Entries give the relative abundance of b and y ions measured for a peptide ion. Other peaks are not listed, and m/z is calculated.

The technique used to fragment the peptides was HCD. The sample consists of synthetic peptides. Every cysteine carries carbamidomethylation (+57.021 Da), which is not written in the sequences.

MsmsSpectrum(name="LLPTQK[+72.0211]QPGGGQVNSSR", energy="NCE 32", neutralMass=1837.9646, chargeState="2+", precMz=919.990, peak_list={175.12: (15, "y1"), 227.18: (7, "b2"), 262.15: (5, "y2"), 349.18: (8, "y3"), 463.23: (7, "y4"), 479.74: (2, "y10(2+)"), 518.30: (1, "b9(2+)"), 543.77: (1, "y11(2+)"), 562.29: (3, "y5"), 643.83: (1, "y12(2+)"), 690.35: (3, "y6"), 747.37: (7, "y7"), 753.45: (1, "b6"), 804.40: (2, "y8"), 806.91: (39, "y15(2+)"), 861.42: (15, "y9"), 863.45: (5, "y16(2+)"), 881.51: (5, "b7"), 958.47: (100, "y10"), 1086.53: (20, "y11"), 1286.64: (15, "y12"), 1414.70: (4, "y13"), 1490.80: (1, "b14"), 1515.75: (6, "y14"), 1612.80: (8, "y15")})

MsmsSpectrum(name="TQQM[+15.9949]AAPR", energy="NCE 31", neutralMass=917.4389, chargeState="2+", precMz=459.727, peak_list={175.12: (19, "y1"), 230.11: (76, "b2"), 272.17: (60, "y2"), 281.14: (1, "y5(2+)"), 343.21: (31, "y3"), 345.17: (8, "y6(2+)"), 358.17: (10, "b3"), 409.20: (4, "y7(2+)"), 414.25: (47, "y4"), 505.21: (4, "b4"), 561.28: (33, "y5"), 576.24: (1, "b5"), 647.28: (2, "b6"), 689.34: (100, "y6"), 744.33: (1, "b7"), 817.40: (3, "y7")})

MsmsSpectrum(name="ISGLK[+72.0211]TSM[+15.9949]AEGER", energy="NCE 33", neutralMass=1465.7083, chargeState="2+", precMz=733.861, peak_list={175.12: (28, "y1"), 201.12: (13, "b2"), 258.14: (29, "b3"), 361.18: (17, "y3"), 371.23: (17, "b4"), 490.23: (11, "y4"), 548.75: (17, "y9(2+)"), 561.26: (13, "y5"), 795.33: (32, "y7"), 896.38: (100, "y8"), 1096.49: (50, "y9"), 1266.60: (11, "y11"), 1353.63: (9, "y12")})

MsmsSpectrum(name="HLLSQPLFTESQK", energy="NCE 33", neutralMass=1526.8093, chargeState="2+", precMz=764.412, peak_list={147.11: (7, "y1"), 251.15: (100, "b2"), 275.17: (4, "y2"), 338.69: (3, "b6(2+)"), 362.20: (17, "y3"), 364.23: (15, "b3"), 395.23: (2, "b7(2+)"), 451.27: (5, "b4"), 491.25: (8, "y4"), 579.32: (17, "b5"), 592.29: (18, "y5"), 739.36: (15, "y6"), 789.46: (6, "b7"), 852.45: (3, "y7"), 936.53: (4, "b8"), 949.50: (52, "y8"), 1037.58: (2, "b9"), 1077.56: (4, "y9"), 1164.59: (21, "y10"), 1166.62: (6, "b10"), 1253.65: (2, "b11"), 1277.67: (42, "y11"), 1390.76: (10, "y12")})

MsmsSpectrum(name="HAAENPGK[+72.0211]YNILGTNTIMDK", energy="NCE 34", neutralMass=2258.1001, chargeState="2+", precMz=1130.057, peak_list={147.11: (21, "y1"), 209.10: (100, "b2"), 262.14: (24, "y2"), 280.14: (24, "b3"), 393.18: (52, "y3"), 409.18: (34, "b4"), 506.26: (16, "y4"), 523.23: (60, "b5"), 607.31: (16, "y5"), 620.28: (5, "b6"), 634.31: (15, "b11(2+)"), 677.30: (11, "b7"), 721.35: (11, "y6"), 822.40: (11, "y7"), 877.42: (29, "b8"), 877.43: (29, "b16(2+)"), 879.42: (42, "y8"), 992.51: (26, "y9"), 1040.48: (18, "b9"), 1105.59: (11, "y10"), 1154.52: (20, "b10"), 1219.64: (12, "y11"), 1267.61: (24, "b11"), 1380.69: (21, "b12"), 1382.70: (26, "y12"), 1437.71: (7, "b13"), 1538.76: (7, "b14"), 1652.80: (5, "b15"), 1736.89: (23, "y15")})

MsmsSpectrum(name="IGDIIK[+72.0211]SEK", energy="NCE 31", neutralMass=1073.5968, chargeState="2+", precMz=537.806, peak_list={147.11: (48, "y1"), 171.11: (15, "b2"), 276.16: (13, "y2"), 286.14: (36, "b3"), 338.70: (1, "y5(2+)"), 363.19: (33, "y3"), 399.22: (27, "b4"), 400.23: (12, "b7(2+)"), 563.30: (31, "y4"), 676.39: (40, "y5"), 789.47: (12, "y6"), 904.50: (37, "y7"), 961.52: (100, "y8")})

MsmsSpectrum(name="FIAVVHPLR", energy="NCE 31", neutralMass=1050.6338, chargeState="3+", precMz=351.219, peak_list={175.12: (21, "y1"), 193.13: (5, "y3(2+)"), 261.16: (12, "b2"), 261.66: (55, "y4(2+)"), 288.20: (11, "y2"), 311.20: (21, "y5(2+)"), 332.20: (2, "b3"), 360.73: (12, "y6(2+)"), 385.26: (100, "y3"), 396.25: (74, "y7(2+)"), 431.27: (2, "b4"), 452.79: (10, "y8(2+)"), 522.31: (56, "y4"), 530.33: (1, "b5"), 621.38: (52, "y5"), 720.45: (8, "y6"), 791.49: (6, "y7")})

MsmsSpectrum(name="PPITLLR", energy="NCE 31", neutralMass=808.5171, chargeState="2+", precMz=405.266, peak_list={175.12: (46, "y1"), 195.11: (7, "b2"), 288.20: (73, "y2"), 308.20: (3, "b3"), 356.74: (90, "y6(2+)"), 401.29: (9, "y3"), 409.24: (3, "b4"), 502.33: (69, "y4"), 522.33: (3, "b5"), 615.42: (48, "y5"), 635.41: (2, "b6"), 712.47: (100, "y6")})

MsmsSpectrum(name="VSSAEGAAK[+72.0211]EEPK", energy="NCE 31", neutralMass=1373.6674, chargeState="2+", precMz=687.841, peak_list={147.11: (72, "y1"), 187.11: (30, "b2"), 244.17: (73, "y2"), 274.14: (8, "b3"), 345.18: (2, "b4"), 373.21: (15, "y3"), 422.72: (2, "y7(2+)"), 437.22: (1, "b9(2+)"), 451.23: (8, "y8(2+)"), 474.22: (4, "b5"), 502.25: (14, "y4"), 551.27: (1, "y10(2+)"), 566.26: (3, "b11(2+)"), 594.79: (2, "y11(2+)"), 638.31: (2, "y12(2+)"), 673.32: (3, "b8"), 702.37: (14, "y5"), 773.40: (35, "y6"), 844.44: (13, "y7"), 873.43: (1, "b9"), 901.46: (100, "y8"), 1030.51: (52, "y9"), 1101.54: (30, "y10"), 1188.57: (31, "y11"), 1275.61: (14, "y12")})

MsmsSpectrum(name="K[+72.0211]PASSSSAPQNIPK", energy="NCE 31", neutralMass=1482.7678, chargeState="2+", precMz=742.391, peak_list={147.11: (33, "y1"), 244.17: (100, "y2"), 298.18: (23, "b2"), 369.21: (19, "b3"), 443.22: (5, "b9(2+)"), 456.25: (7, "b4"), 471.29: (11, "y4"), 507.25: (3, "b10(2+)"), 543.28: (16, "b5"), 564.27: (6, "b11(2+)"), 620.81: (6, "b12(2+)"), 642.33: (22, "y13(2+)"), 669.34: (5, "b13(2+)"), 696.40: (14, "y6"), 767.44: (4, "y7"), 788.38: (20, "b8"), 854.47: (13, "y8"), 941.51: (11, "y9"), 1013.49: (1, "b10"), 1028.54: (27, "y10"), 1115.57: (14, "y11"), 1127.53: (2, "b11"), 1186.61: (13, "y12"), 1240.62: (8, "b12"), 1283.66: (4, "y13"), 1337.67: (10, "b13")})

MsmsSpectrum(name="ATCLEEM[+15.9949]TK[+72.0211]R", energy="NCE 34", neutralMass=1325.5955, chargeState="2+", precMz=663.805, peak_list={173.09: (17, "b2"), 175.12: (100, "y1"), 375.24: (7, "y2"), 476.28: (19, "y3"), 623.32: (24, "y4"), 752.36: (37, "y5"), 881.40: (82, "y6"), 994.49: (45, "y7")})

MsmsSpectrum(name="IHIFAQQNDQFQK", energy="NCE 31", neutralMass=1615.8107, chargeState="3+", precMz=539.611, peak_list={147.11: (94, "y1"), 251.15: (79, "b2"), 256.15: (2, "b4(2+)"), 275.17: (14, "y2"), 291.67: (13, "b5(2+)"), 333.17: (2, "y5(2+)"), 355.70: (12, "b6(2+)"), 364.23: (67, "b3"), 419.73: (3, "b7(2+)"), 422.24: (25, "y3"), 454.22: (4, "y7(2+)"), 476.75: (1, "b8(2+)"), 511.30: (62, "b4"), 518.25: (4, "y8(2+)"), 534.27: (9, "b9(2+)"), 550.30: (30, "y4"), 582.34: (77, "b5"), 665.33: (40, "y5"), 710.40: (36, "b6"), 735.86: (2, "b12(2+)"), 752.37: (1, "y12(2+)"), 779.37: (100, "y6"), 838.46: (13, "b7"), 907.43: (25, "y7"), 952.50: (1, "b8"), 1035.49: (2, "y8"), 1067.53: (1, "b9"), 1106.52: (1, "y9"), 1195.59: (1, "b10")})

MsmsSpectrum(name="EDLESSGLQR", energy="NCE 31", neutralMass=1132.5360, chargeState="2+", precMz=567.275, peak_list={175.12: (12, "y1"), 245.08: (43, "b2"), 280.66: (3, "y5(2+)"), 303.18: (8, "y2"), 324.18: (2, "y6(2+)"), 358.16: (11, "b3"), 388.70: (1, "y7(2+)"), 416.26: (5, "y3"), 445.24: (1, "y8(2+)"), 473.28: (26, "y4"), 487.20: (3, "b4"), 560.32: (32, "y5"), 574.24: (1, "b5"), 647.35: (100, "y6"), 776.39: (58, "y7"), 889.47: (20, "y8"), 1004.50: (1, "y9")})